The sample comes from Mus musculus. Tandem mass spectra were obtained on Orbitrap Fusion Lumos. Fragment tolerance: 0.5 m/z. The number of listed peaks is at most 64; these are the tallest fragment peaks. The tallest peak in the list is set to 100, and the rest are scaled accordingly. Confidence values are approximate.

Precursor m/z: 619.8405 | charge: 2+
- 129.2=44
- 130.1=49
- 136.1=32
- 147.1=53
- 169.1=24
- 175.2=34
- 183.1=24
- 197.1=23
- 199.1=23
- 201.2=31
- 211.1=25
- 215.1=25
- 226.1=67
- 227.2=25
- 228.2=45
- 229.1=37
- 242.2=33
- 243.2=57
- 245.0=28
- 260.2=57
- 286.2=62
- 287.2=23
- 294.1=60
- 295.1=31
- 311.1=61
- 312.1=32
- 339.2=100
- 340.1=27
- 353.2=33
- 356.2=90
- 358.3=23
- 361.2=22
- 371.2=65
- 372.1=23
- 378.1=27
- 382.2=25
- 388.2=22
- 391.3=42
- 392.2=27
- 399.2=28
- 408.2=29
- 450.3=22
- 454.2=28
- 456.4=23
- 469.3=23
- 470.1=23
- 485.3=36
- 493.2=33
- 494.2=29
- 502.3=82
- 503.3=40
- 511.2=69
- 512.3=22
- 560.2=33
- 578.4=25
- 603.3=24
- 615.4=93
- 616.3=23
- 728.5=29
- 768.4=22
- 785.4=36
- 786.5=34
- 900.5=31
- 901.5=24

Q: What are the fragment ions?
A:
- y_1, 147.1
- y_2, 260.2
- y_3, 388.2
- y_4, 502.3
- y_5, 615.4
- y_6, 728.5
- y_7, 785.4
- y_8, 900.5
- b_2, 226.1
- b_3, 339.2
- b_4, 454.2
- b_5, 511.2
- y_1-H2O, 129.2
- y_2-H2O, 242.2
- b_5-H2O, 493.2
- a_3, 311.1
- b_5 13C, 512.3
- y_5 13C, 616.3

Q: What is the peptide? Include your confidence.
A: [Ammonia-loss]-QNLDGLLNQLK (0.99)

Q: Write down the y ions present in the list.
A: y1, y2, y3, y4, y5, y6, y7 and y8.

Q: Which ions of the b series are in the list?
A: b2, b3, b4 and b5.